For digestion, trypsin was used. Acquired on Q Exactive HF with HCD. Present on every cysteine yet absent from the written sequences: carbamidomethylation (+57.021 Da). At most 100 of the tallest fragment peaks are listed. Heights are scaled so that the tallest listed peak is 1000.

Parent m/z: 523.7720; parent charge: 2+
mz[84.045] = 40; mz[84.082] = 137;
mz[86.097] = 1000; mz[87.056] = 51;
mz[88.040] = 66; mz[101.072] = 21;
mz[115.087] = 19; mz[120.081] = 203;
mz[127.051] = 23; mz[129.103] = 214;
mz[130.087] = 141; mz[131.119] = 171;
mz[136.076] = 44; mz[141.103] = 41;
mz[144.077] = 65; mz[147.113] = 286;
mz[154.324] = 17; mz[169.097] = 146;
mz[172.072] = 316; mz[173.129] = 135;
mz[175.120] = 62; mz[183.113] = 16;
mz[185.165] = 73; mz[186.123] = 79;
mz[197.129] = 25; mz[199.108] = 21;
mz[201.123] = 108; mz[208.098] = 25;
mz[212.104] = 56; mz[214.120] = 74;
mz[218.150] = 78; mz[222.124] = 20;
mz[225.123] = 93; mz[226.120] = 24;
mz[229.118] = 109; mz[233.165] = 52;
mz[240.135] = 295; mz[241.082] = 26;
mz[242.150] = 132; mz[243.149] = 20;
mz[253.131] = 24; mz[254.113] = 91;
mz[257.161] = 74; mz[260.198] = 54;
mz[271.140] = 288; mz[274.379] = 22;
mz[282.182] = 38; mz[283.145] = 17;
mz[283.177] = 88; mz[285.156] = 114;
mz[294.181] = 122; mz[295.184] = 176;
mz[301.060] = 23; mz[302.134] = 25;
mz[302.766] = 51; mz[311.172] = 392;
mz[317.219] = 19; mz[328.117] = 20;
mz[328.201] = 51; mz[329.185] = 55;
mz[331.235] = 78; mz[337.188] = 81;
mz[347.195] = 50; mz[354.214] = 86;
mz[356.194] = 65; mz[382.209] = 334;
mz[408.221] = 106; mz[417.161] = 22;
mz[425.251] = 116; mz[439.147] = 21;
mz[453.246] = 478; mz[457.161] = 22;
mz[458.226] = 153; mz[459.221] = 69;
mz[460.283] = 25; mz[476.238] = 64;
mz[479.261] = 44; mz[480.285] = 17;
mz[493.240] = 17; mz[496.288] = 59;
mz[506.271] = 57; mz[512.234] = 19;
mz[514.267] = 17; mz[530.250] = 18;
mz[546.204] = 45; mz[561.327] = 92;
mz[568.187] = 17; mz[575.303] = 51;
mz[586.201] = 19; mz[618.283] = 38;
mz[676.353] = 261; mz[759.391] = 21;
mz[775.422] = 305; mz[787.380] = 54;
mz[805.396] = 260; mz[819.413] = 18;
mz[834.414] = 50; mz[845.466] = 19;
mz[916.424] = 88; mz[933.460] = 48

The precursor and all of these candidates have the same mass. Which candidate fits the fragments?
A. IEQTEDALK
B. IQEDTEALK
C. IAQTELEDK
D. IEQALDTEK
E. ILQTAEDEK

Result: B, IQEDTEALK. Count of matched b and y ions: 6 for A, 8 for B, 2 for C, 3 for D and 2 for E.

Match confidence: 0.99
Marked peaks: 84.045 immonium E-H2O; 84.082 immonium K-NH3; 86.097 immonium L/I; 88.040 immonium D; 101.072 immonium Q; 129.103 y1-H2O; 130.087 y1-NH3; 147.113 y1; 225.123 b2-NH3; 242.150 b2; 260.198 y2; 302.134 int(TEA); 331.235 y3; 417.161 int(DTEA); 458.226 y8-H2O 2+; 561.327 y5; 676.353 y6; 787.380 y7-H2O; 805.396 y7; 916.424 y8-NH3; 933.460 y8